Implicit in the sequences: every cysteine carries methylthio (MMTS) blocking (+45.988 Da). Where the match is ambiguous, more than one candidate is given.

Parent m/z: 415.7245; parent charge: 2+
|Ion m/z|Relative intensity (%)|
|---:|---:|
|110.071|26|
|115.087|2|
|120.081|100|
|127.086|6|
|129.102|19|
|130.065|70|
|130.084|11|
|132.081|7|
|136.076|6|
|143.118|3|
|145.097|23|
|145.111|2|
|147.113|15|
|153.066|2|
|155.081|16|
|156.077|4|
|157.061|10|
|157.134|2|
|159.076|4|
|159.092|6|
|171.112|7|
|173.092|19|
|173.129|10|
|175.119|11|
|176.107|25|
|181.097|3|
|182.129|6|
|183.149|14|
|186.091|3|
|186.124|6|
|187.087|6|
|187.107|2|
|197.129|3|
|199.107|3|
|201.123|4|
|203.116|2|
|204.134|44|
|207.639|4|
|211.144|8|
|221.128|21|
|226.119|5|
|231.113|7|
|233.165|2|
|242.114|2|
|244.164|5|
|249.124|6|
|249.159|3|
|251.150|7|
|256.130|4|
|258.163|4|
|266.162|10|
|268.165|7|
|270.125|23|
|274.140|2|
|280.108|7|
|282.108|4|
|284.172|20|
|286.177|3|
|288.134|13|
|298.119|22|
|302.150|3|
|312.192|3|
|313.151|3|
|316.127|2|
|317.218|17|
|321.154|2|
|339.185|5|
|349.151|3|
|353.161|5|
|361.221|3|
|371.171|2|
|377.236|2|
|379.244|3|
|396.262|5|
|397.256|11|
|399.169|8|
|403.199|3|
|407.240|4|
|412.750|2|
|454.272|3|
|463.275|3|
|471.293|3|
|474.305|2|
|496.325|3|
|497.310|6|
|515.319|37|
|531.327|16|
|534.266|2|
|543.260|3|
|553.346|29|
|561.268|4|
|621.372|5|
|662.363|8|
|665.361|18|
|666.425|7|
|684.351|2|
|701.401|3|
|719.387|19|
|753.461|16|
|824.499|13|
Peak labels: y1 +K 147.113 | y2 +G 204.134 | y3 +L 317.218 | y4^2 +P 207.639 | y5 +T 515.319 | y5^2 258.163 | y6 +W 701.401 | b2 +EW 316.127 | y1-H2O 129.102 | y1-NH3 130.084 | y2-H2O 186.124 | y2-NH3 187.107 | y4-H2O 396.262 | y5-H2O 497.310 | y5-H2O^2 249.159 | b2-H2O 298.119 | b3-H2O 399.169 | a2 288.134 | int(PLG) 268.165 | int(TPL) 312.192 | Imm-W 159.092
Assignment: EWTPLGK (99%)
Formula: C39H59N9O11
Calculated mass: 829.4334 Da
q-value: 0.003
Protein match: AP-3 complex subunit beta (Ap3b1, A0ABK0LIE5)
Location: 657-663
Organism: Rattus norvegicus
Probable co-eluting peptide: FTATASLGVIHK/3 at m/z 415.57, with b2 249.124 | y2 284.172 | y3 397.256 | y4 496.325 | y5 553.346 | y6 666.425 | y7 753.461 | y8 824.499

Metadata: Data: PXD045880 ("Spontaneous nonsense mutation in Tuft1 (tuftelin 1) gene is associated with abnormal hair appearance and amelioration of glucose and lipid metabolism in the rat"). The material is from Rattus norvegicus. The sample: strain: BXH6 recombinant inbred; material: liver; genotype: Tuft1 nonsense mutant. Proteolysis: trypsin. Instrument: Orbitrap Exploris 480, HCD.